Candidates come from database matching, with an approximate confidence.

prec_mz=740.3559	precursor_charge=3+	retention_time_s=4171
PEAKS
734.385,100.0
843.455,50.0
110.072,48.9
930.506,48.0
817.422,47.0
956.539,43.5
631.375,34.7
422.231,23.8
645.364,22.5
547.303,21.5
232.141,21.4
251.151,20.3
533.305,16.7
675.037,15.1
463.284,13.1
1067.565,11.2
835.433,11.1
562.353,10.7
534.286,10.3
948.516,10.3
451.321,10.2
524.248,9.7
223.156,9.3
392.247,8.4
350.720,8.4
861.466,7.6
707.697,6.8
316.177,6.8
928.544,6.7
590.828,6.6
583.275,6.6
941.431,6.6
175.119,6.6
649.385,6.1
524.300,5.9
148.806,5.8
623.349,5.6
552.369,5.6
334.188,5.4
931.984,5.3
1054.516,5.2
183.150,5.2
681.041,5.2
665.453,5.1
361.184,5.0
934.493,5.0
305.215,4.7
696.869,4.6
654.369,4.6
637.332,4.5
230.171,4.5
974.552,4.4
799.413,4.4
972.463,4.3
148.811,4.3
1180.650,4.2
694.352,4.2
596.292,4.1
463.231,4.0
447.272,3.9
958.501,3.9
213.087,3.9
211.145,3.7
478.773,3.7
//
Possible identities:
#1 [TMTpro]-SAVS[Phospho]PDLHIT[Phospho]PIYEGR - secure
Error: +2.8 ppm; Bonds covered: 12 of 15; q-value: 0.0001; From protein: Plakophilin-4 (Pkp4, Q68FH0)
Marked peaks: 110.072 immonium H, 175.119 y1, 183.150 internal-PI-28, 211.145 internal-PI, 213.087 internal-PD, 223.156 internal-LH-28, 232.141 y2, 251.151 internal-LH, 305.215 cleaved tag, 361.184 y3, 392.247 b1, 463.231 internal-PDLH, 463.284 b2, 524.248 y4, 534.286 y9-98^2, 547.303 b8-98^2, 562.353 b3, 583.275 y9^2, 590.828 y10-98^2, 596.292 b8^2, 631.375 b4-98, 637.332 y5, 694.352 b10-98^2, 696.869 y12-98^2, 707.697 parent-98^3, 734.385 y6, 799.413 b12-98^2, 817.422 y7-98, 843.455 b6-98, 930.506 y8-98, 941.431 b6, 956.539 b7-98, 1054.516 b7, 1067.565 y9-98, 1180.650 y10-98

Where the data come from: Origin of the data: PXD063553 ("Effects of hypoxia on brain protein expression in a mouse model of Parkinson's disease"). The sample derives from Mus musculus. Conditions of this sample: strain: C57BL/6J; material: substantia nigra; extract: phosphopeptide enrichment (Fe-NTA); method: TMTpro multiplex, Orbitrap LC-MS/MS; mixed conditions: alpha-synuclein monomer or preformed fibril injection, normoxia (21% oxygen) or hypoxia (11% oxygen). The sample was digested using trypsin. MS2 fragmentation method: HCD.